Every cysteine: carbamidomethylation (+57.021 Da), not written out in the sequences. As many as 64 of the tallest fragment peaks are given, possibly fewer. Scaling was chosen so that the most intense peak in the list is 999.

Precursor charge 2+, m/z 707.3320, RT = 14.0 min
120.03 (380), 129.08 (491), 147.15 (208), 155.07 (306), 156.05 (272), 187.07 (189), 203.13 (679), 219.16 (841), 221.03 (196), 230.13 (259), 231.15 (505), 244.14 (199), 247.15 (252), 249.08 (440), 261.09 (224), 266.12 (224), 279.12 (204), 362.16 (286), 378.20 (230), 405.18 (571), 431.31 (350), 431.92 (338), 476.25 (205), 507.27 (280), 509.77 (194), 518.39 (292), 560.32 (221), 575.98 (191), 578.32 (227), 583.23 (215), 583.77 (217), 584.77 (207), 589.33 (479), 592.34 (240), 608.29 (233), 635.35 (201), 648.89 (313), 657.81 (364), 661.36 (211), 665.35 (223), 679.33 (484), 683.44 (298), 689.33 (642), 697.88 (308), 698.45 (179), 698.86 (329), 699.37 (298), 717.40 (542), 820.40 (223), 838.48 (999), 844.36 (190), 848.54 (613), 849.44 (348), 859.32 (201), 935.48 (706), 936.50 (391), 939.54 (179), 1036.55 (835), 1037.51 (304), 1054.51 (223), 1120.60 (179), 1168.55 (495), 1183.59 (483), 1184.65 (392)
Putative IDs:
1) VMM(ox)TSMQAISGGGK, strong
2) VM(ox)MTSMQAISGGGK, very weak
The fragments leave the site open.
Modified residues: oxidation on M3; Chemical formula: C56H100N16O20S3; Mass error: +2.3 ppm; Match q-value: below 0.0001; From protein: aspartate-semialdehyde dehydrogenase (Nmar_1586, A9A604); Location: 177-190; Organism: Nitrosopumilus maritimus; Observed mass: 1412.649 Da; Stretches of unproven order: S10-G11
Marked peaks (best match):
1036.55 → y11
935.48 → y10
203.13 → a2
848.54 → y9
405.18 → y5
717.40 → y8
231.15 → b2
129.08 → y1-18
679.33 → b6-18
1183.59 → y12
589.33 → y7
1184.65 → y12 13C
936.50 → y10 13C
657.81 → y13^2
849.44 → y9 13C
1037.51 → y11 13C
518.39 → y6
592.34 → y12^2
378.20 → b3
261.09 → y3
147.15 → y1
244.14 → y3-17
187.07 → y2-17
698.45 → precursor-18^2

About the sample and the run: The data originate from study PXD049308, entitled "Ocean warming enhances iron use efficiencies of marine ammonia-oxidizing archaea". Sample from Nitrosopumilus maritimus SCM1. Conditions of this sample: strain: SCM1; material: whole cells; medium: trace metal clean medium with 1 mM ammonia. The digest was prepared with trypsin. The data come from Orbitrap Fusion. Fragment tolerance: 0.5 m/z.